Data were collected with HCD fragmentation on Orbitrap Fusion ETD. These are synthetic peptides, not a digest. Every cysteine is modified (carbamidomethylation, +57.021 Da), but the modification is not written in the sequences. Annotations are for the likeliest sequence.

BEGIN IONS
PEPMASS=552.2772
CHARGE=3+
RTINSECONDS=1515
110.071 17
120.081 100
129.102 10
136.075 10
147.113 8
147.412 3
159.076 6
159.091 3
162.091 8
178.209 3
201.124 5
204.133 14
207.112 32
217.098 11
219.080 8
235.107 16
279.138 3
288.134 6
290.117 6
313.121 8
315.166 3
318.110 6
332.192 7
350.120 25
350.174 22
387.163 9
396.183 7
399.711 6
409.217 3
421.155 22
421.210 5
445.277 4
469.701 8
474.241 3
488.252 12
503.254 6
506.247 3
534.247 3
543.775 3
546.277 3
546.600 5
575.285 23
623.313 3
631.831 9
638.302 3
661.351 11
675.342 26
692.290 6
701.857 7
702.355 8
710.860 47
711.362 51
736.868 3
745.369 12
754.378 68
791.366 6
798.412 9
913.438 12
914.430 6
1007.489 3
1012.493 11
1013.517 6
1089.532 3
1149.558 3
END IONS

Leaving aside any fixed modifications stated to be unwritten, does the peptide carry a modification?
No, there is none to report.

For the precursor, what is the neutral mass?
1653.810 Da, obtained as 3 × (m/z − 1.00728).

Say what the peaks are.
110.071 (immonium H); 120.081 (immonium F); 129.102 (y1-H2O+); 147.113 (y1+); 159.076 (SA internal); 201.124 (SL internal); 204.133 (y2+); 207.112 (a2+); 217.098 (b2-H2O+); 235.107 (b2+); 288.134 (b3-H2O+); 315.166 (y3-NH3+); 332.192 (y3+); 399.711 (y7++); 409.217 (ASLH internal); 445.277 (y4+); 474.241 (y13+++); 488.252 (b5-H2O+); 503.254 (y14+++); 546.277 (precursor-H2O+++); 546.600 (precursor-NH3+++); 575.285 (y10++); 623.313 (y11-NH3++); 631.831 (y11++); 661.351 (y6+); 675.342 (y12++); 701.857 (y13-H2O++); 702.355 (y13-NH3++); 710.860 (y13++); 711.362 (y13++ M+1); 745.369 (y14-H2O++); 754.378 (y14++); 798.412 (y7+); 913.438 (y8+); 914.430 (y8+ M+1); 1012.493 (y9+); 1149.558 (y10+)

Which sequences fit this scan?
#1 FSASLHVDHSELQGK, probability 99%